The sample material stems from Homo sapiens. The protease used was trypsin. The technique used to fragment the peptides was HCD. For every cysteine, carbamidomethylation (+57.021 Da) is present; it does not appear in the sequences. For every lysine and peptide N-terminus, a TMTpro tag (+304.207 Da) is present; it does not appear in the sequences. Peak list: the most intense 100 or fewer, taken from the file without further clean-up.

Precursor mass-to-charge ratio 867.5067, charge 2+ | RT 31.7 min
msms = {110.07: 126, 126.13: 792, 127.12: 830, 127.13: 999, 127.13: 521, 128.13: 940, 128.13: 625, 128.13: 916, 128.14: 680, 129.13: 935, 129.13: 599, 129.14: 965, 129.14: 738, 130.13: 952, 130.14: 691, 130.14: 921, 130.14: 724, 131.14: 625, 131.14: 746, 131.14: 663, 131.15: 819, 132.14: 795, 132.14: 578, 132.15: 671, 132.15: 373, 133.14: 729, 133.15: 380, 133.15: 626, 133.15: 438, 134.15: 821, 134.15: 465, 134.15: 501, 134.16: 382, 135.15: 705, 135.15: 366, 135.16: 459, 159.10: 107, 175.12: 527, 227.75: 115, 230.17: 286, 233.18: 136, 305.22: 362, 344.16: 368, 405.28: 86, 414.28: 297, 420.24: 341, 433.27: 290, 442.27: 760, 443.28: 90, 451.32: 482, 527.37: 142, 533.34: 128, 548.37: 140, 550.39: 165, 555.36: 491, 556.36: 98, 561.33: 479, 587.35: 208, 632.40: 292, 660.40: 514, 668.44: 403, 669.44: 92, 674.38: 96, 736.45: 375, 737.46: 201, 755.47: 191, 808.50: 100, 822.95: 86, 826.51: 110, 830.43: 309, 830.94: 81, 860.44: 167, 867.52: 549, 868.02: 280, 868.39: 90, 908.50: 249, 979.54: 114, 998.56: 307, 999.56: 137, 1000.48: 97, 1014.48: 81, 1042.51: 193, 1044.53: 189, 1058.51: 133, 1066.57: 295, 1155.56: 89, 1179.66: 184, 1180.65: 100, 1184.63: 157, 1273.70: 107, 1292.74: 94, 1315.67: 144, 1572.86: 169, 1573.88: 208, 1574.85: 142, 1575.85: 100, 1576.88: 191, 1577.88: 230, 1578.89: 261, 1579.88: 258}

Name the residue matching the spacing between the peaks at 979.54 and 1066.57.
They sit 87.03 apart, and that matches serine (S) (residue mass 87.03).

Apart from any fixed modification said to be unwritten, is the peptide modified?
No, none.

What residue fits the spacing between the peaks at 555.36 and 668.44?
A gap of 113.08 fits leucine or isoleucine (L/I), residue mass 113.08.

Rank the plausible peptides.
HLLSAGDGEVK (very strong)

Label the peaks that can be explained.
ion	m/z
y1	451.32
y2	550.39
y4	736.45
y6	908.50
y7	979.54
y8	1066.57
y9	1179.66
y10	1292.74
b1	442.27
b2	555.36
b3	668.44
b4	755.47
b5	826.51
b7	998.56
b9	1184.63
b5-H2O	808.50
a1	414.28
a2	527.37
imm H	110.07
tag ion	305.22
reporter	126.13
reporter	127.12
reporter	127.13
reporter	127.13
reporter	128.13
reporter	128.13
reporter	128.13
reporter	128.14
reporter	129.13
reporter	129.13
reporter	129.14
reporter	129.14
reporter	130.13
reporter	130.14
reporter	130.14
reporter	130.14
reporter	131.14
reporter	131.14
reporter	131.14
reporter	131.15
reporter	132.14
reporter	132.14
reporter	132.15
reporter	132.15
reporter	133.14
reporter	133.15
reporter	133.15
reporter	133.15
reporter	134.15
reporter	134.15
reporter	134.15
reporter	134.16
reporter	135.15
reporter	135.15
reporter	135.16
b1 iso1	443.28
b2 iso1	556.36
b3 iso1	669.44
y4 iso1	737.46
b7 iso1	999.56
y9 iso1	1180.65

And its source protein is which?
THO complex subunit 6 (THOC6, Q86W42), residues 88 to 98.

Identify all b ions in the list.
b1, b2, b3, b4, b5, b7 and b9.